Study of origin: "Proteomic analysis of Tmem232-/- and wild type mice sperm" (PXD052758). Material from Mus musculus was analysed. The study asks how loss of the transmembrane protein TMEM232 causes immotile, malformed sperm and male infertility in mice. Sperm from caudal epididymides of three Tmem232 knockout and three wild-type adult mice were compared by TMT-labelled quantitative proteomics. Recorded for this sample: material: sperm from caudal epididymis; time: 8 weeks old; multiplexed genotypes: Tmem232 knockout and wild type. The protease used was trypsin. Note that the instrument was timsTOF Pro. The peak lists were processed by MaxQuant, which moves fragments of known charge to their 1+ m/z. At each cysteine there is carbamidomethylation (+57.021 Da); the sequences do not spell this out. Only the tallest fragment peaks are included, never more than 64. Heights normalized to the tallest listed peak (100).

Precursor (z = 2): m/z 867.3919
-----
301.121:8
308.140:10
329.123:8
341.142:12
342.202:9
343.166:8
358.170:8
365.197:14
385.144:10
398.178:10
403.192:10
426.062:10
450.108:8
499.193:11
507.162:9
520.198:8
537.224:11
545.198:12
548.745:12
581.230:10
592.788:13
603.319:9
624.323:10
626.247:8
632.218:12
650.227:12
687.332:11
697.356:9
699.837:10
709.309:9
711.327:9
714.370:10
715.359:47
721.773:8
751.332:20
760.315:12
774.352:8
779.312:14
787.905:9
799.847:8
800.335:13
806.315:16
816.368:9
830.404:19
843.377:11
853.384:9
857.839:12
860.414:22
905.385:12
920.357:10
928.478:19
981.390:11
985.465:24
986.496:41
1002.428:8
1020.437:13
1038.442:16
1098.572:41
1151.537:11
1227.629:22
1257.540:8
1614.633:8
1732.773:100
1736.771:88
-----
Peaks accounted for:
715.359  y6
928.478  y8 +VN
1098.572  y10 +LG
1227.629  y11 +E
774.352  y13++ +CC
507.162  b4
806.315  b7 +ELG
905.385  b8 +V
697.356  y6-H2O
329.123  b3-H2O
Candidate: VSCCELGVNPDQVEK
Confidence in the match: very likely, 90%
Close rivals: none found
PTMs: only the fixed ones | Theoretical neutral mass: 1732.7760 Da | Mass error: -3.9 ppm | Cleavages seen: 6 of 14 | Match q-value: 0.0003 | Protein: Ankyrin repeat domain-containing protein 40 (Ankrd40, Q5SUE8) | Precursor neutral mass: 1732.769 Da